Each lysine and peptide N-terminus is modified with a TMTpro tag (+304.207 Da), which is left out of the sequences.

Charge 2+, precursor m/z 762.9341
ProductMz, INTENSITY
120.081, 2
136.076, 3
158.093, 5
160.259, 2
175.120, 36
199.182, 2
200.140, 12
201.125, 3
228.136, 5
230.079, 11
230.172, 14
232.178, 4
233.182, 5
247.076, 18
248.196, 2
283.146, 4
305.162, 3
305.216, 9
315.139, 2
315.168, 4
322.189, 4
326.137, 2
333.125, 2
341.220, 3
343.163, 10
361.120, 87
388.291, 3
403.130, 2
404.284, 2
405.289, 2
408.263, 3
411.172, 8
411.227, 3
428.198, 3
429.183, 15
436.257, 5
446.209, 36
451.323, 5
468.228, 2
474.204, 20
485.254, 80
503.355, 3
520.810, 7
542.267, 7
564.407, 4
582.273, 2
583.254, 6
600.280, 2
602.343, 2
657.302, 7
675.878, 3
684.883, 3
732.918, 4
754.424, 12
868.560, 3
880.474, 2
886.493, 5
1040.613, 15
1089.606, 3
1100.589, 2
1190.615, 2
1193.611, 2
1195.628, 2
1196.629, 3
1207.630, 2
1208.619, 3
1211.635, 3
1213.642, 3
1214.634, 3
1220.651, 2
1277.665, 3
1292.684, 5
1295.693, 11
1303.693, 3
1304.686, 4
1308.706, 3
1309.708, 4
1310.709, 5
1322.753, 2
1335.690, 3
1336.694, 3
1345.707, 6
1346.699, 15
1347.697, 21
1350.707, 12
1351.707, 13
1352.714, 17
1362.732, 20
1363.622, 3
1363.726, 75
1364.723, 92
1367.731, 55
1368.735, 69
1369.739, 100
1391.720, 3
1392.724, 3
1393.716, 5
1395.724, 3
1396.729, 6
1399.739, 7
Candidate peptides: {"MKGDYFR": 0.99}
Molecular formula: C57[13C]14H111N13[15N]4O17S
Theoretical neutral mass: 1523.8416 Da
Precursor mass error: +7.9 ppm
Backbone bonds with an ion: 6 of 6
Residues the ladder does not order: none
What each peak is: [(175.120, "y1 +R"), (322.189, "y2 +F"), (485.254, "y3 +Y"), (600.280, "y4 +D"), (657.302, "y5 +G"), (1089.606, "y6 +K"), (436.257, "b1 +M"), (868.560, "b2 +K"), (1040.613, "b4 +GD"), (520.810, "b4^2"), (602.343, "b5^2 +Y"), (675.878, "b6^2 +F"), (158.093, "y1-17"), (305.162, "y2-17"), (468.228, "y3-17"), (582.273, "y4-18"), (583.254, "y4-17"), (408.263, "a1"), (754.424, "precursor-17^2"), (120.081, "Imm-F"), (136.076, "Imm-Y"), (305.216, "tag ion")]

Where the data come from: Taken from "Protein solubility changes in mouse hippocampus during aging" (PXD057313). The sample was sourced from Mus musculus. Sample conditions: run type: fraction series; material: hippocampus; fraction: 15. The digestion used trypsin. Instrument = Orbitrap Exploris 480; fragmentation = HCD.